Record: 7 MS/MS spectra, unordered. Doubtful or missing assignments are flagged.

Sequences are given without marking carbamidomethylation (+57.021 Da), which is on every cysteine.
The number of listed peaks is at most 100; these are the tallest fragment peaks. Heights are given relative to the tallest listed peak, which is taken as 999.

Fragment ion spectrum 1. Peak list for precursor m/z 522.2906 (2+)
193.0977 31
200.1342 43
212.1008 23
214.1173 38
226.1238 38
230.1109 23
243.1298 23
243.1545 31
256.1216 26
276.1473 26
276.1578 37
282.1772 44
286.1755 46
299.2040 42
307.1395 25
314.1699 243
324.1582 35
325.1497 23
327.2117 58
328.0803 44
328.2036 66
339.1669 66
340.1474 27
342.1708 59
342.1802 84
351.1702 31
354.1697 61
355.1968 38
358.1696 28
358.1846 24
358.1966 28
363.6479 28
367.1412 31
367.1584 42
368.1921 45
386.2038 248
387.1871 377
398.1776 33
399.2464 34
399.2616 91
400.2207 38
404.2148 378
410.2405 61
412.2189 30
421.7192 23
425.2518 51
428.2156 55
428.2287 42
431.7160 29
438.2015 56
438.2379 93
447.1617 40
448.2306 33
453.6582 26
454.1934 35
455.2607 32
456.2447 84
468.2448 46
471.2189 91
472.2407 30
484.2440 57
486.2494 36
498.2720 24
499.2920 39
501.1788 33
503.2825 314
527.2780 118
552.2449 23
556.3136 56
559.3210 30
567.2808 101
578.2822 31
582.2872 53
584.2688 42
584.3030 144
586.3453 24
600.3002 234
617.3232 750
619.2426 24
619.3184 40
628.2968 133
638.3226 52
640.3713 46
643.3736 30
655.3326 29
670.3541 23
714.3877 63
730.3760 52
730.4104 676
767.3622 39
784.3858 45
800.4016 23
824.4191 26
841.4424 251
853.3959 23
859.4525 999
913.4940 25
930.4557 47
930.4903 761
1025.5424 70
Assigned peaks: y2 +EK at 276.1578; y3 +Q at 404.2148; y4 +V at 503.2825; y5 +N at 617.3232; y6 +I at 730.4104; y7 +E at 859.4525; y8 +A at 930.4903; b3 +LAE at 314.1699; b6 +INV at 640.3713; y3-H2O at 386.2038; y3-NH3 at 387.1871; y5-NH3 at 600.3002; y7-H2O at 841.4424; y7-NH3²⁺ at 421.7192; a3 at 286.1755; int(NV) at 214.1173; int(NVQ) at 342.1802; int(AEIN) at 428.2156; int(INVQ) at 455.2607; int(EINV) at 456.2447; int(NVQE) at 471.2189
Assignment: LAEINVQEK
Reliability: 0.99
Next best: none
Theoretical neutral mass: 1042.5659 Da; Explained intensity: 63%; Bond coverage: 7 of 8

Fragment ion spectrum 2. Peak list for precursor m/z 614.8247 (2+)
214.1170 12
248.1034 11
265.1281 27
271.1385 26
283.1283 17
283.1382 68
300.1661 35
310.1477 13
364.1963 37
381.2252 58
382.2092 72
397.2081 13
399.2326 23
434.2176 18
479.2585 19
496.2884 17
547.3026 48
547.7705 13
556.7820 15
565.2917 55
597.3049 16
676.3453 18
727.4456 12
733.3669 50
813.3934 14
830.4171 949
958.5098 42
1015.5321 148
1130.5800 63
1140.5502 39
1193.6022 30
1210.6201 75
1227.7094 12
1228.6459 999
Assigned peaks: y3 +VCR at 434.2176; y4 +I at 547.3026; y5 +E at 676.3453; y6 +G at 733.3669; y7 +P at 830.4171; y8 +K at 958.5098; y9 +G at 1015.5321; y10²⁺ +N at 565.2917; b2 +VN at 214.1170; b3 +G at 271.1385; b4 +K at 399.2326; b5 +P at 496.2884; y7-NH3 at 813.3934; y10-NH3²⁺ at 556.7820; b4-H2O at 381.2252; b4-NH3 at 382.2092; b5-NH3 at 479.2585; parent at 1228.6459; int(NGK) at 300.1661; int(PGEI) at 397.2081
Assignment: VNGKPGEIVCR
Reliability: 0.99
Next best: none
Theoretical neutral mass: 1227.6394 Da; Explained intensity: 86%; Bond coverage: 8 of 10

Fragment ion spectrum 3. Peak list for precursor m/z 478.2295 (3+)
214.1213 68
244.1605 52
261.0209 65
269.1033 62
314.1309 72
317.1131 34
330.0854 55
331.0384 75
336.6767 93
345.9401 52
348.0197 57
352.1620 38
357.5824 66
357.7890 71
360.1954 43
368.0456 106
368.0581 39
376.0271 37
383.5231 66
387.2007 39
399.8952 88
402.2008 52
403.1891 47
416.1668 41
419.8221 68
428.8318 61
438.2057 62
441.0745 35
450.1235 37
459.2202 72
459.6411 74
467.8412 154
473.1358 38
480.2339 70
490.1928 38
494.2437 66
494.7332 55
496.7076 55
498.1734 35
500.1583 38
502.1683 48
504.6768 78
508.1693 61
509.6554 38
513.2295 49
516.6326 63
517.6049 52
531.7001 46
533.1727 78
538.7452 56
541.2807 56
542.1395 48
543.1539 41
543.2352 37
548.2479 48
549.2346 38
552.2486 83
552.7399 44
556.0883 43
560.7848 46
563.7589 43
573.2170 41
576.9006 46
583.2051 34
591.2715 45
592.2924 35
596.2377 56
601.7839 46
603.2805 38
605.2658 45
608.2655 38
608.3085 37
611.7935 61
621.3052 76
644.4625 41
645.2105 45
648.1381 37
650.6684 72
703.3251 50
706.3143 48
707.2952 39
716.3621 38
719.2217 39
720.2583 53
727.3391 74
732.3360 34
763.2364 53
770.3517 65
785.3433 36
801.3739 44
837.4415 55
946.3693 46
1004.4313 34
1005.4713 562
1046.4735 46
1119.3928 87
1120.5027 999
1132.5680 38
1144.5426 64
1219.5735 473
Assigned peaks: y3 +PDR at 387.2007; y5²⁺ +RE at 336.6767; y8 +AFD at 1005.4713; y9 +N(+0.98) at 1120.5027; y10 +V at 1219.5735; b3 +GGV at 214.1213; b9²⁺ at 459.2202; b10 +E at 1046.4735; y6-NH3 at 770.3517; y8-H2O²⁺ at 494.2437; y8-NH3²⁺ at 494.7332; y9-NH3²⁺ at 552.2486; y10-NH3²⁺ at 601.7839; b11-NH3²⁺ at 563.7589; int(FDRE) at 548.2479
Assignment: GGVVN(+0.98)AFDREPDR
Reliability: 0.65
Next best: none

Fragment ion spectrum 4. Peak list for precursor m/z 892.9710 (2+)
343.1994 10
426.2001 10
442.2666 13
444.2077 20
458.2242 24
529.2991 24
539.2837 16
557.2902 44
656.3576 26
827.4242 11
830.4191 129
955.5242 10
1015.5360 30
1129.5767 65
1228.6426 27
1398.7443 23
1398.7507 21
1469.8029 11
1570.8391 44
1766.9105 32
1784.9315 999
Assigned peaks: y7 at 830.4191; y9 +GK at 1015.5360; y10 +N at 1129.5767; y11 +V at 1228.6426; y13 +GI at 1398.7507; y14 +A at 1469.8029; y15 +T at 1570.8391; b5 at 444.2077; b6 +I at 557.2902; b7 +V at 656.3576; b9 +NG at 827.4242; b10 +K at 955.5242; b5-H2O at 426.2001; b6-H2O at 539.2837; a6 at 529.2991; parent at 1784.9315; int(TAGI) at 343.1994
Assignment: VDTAGIVNGKPGEIVCR
Reliability: 0.99
Next best: none
Theoretical neutral mass: 1783.9251 Da; Explained intensity: 94%; Bond coverage: 9 of 16

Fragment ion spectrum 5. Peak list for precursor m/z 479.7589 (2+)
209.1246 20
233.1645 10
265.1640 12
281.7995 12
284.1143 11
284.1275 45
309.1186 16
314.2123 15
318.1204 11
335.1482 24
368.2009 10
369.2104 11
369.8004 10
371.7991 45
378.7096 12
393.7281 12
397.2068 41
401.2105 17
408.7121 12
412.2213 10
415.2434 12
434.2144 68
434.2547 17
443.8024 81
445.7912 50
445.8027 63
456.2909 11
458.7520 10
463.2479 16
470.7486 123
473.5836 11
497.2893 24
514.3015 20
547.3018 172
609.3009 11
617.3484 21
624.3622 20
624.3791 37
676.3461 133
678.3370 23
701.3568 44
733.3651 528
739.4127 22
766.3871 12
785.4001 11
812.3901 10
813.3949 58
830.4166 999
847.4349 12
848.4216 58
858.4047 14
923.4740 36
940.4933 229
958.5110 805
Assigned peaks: y2 +CR at 335.1482; y3 +V at 434.2144; y4 +I at 547.3018; y5 +E at 676.3461; y6 +G at 733.3651; y7 +P at 830.4166; b4 at 412.2213; b6 +IV at 624.3791; y2-NH3 at 318.1204; y7-NH3 at 813.3949; b2-NH3 at 209.1246; b3-H2O at 265.1640; b7-H2O at 766.3871; parent-H2O²⁺ at 470.7486; parent at 958.5110; int(PGEI) at 397.2068
Assignment: KPGEIVCR
Reliability: 0.99
Next best: none
Theoretical neutral mass: 957.5066 Da; Explained intensity: 74%; Bond coverage: 6 of 7

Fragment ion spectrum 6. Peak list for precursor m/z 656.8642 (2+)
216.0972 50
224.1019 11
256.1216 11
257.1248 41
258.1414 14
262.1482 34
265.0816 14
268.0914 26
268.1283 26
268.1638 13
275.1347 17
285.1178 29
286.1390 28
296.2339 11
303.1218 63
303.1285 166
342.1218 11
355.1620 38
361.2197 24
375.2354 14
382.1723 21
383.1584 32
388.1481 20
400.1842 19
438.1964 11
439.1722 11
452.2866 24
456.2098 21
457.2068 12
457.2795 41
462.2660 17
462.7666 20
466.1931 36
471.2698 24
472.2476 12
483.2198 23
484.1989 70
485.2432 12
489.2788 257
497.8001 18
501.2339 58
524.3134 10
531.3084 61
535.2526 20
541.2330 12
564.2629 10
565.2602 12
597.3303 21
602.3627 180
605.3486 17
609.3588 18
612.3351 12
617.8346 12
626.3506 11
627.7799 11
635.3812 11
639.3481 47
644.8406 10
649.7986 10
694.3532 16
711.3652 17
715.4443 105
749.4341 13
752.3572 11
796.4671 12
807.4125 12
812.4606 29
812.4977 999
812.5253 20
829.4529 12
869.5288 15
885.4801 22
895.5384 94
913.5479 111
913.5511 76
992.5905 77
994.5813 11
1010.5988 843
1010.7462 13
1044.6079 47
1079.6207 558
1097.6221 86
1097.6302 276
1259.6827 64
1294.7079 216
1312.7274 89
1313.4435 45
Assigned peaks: y2 +SR at 262.1482; y3 +V at 361.2197; y4 +Q at 489.2788; y5 +I at 602.3627; y6 +L at 715.4443; y7 +P at 812.4977; y8 +T at 913.5479; y8²⁺ at 457.2795; y9 +P at 1010.5988; y10 +S at 1097.6302; b2 +TN at 216.0972; b3 +S at 303.1285; b4 +P at 400.1842; b5 +T at 501.2339; b7 +PL at 711.3652; y4-H2O at 471.2698; y4-NH3 at 472.2476; y8-H2O at 895.5384; y9-H2O at 992.5905; y10-H2O at 1079.6207; y11-H2O²⁺ at 597.3303; b3-H2O at 285.1178; b4-H2O at 382.1723; b4-NH3 at 383.1584; b5-H2O at 483.2198; b5-NH3 at 484.1989; b8-NH3 at 807.4125; a3 at 275.1347; parent at 1312.7274; int(SPT-H2O) at 268.1283; int(SPT) at 286.1390; int(PLIQ) at 452.2866
Assignment: TNSPTPLIQVSR
Reliability: 0.99
Next best: none
Theoretical neutral mass: 1311.7147 Da; Explained intensity: 75%; Bond coverage: 9 of 11

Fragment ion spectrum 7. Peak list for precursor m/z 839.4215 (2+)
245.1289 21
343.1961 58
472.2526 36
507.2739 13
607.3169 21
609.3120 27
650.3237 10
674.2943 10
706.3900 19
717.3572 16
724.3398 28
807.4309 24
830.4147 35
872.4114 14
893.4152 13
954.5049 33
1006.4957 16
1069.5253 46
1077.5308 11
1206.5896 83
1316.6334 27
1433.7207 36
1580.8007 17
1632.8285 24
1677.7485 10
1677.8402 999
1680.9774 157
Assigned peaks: y5 at 607.3169; y6 +V at 706.3900; y7 +T at 807.4309; y8 +F at 954.5049; y9 +D at 1069.5253; y10 +H at 1206.5896; y12 +VQ at 1433.7207; y12²⁺ at 717.3572; y13 +F at 1580.8007; b2 +PF at 245.1289; b4 +VQ at 472.2526; b5 +H at 609.3120; b6 +D at 724.3398; y11-H2O at 1316.6334; parent-H2O²⁺ at 830.4147; parent at 1677.8402
Assignment: PFVQHDFTVTYAPR
Reliability: 0.99
Next best: none
Theoretical neutral mass: 1676.8311 Da; Explained intensity: 81%; Bond coverage: 8 of 13

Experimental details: Sample source (organism): Caulobacter vibrioides NA1000. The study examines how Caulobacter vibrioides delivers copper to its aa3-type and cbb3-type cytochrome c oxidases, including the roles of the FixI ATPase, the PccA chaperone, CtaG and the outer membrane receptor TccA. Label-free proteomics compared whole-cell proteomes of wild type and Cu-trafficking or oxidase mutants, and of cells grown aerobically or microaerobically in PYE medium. Protease used: trypsin. MS instrument: timsTOF Pro.